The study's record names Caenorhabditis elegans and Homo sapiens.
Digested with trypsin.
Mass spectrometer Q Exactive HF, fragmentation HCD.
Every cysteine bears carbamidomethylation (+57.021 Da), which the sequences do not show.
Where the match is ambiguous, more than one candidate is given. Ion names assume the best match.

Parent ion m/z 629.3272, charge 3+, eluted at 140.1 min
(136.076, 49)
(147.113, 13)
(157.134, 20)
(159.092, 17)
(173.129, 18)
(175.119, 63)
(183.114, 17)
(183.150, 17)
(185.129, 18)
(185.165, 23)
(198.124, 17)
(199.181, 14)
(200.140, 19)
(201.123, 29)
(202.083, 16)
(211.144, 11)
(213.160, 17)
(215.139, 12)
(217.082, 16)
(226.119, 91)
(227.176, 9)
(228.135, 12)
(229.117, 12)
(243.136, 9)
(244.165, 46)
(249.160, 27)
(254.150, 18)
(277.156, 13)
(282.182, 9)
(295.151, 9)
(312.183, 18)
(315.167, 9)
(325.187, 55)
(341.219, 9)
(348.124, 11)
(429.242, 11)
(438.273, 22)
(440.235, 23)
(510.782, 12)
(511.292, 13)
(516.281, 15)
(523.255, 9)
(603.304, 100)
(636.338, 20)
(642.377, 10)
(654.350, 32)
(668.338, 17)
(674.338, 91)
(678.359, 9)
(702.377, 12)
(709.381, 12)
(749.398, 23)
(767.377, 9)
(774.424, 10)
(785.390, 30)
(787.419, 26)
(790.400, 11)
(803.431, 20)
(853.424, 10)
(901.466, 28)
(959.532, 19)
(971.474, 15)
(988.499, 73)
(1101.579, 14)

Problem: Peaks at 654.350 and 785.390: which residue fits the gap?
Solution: Delta = 131.040; match: methionine (M) (residue mass 131.040).

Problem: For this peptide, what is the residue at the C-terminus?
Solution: It is arginine (R).

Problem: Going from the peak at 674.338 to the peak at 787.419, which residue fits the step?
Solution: A gap of 113.081 fits leucine or isoleucine (L/I), residue mass 113.084.

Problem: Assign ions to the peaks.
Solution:
| m/z | ion |
|---|---|
| 136.076 | immonium Y |
| 157.134 | internal-LA-CO |
| 173.129 | internal-LS-CO |
| 175.119 | y1 |
| 183.114 | internal-LS-H2O |
| 185.129 | internal-LA |
| 185.165 | internal-VL-CO |
| 198.124 | a2 |
| 200.140 | internal-QV-CO |
| 201.123 | internal-LS |
| 202.083 | internal-SN |
| 213.160 | internal-VL |
| 217.082 | internal-SE |
| 226.119 | b2 |
| 228.135 | internal-QV |
| 295.151 | y2-NH3 |
| 312.183 | y2 |
| 315.167 | internal-ISN |
| 325.187 | b3 |
| 341.219 | internal-QVL |
| 348.124 | internal-SEM |
| 438.273 | b4 |
| 440.235 | y3 |
| 603.304 | y4 |
| 636.338 | b6-H2O |
| 654.350 | b6 |
| 674.338 | y5 |
| 767.377 | b7-H2O |
| 785.390 | b7 |
| 787.419 | y6 |
| 901.466 | y7 |
| 971.474 | y8-NH3 |
| 988.499 | y8 |
| 1101.579 | y9 |

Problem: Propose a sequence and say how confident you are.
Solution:
  PQVLSEMISNLAYQHR - 99%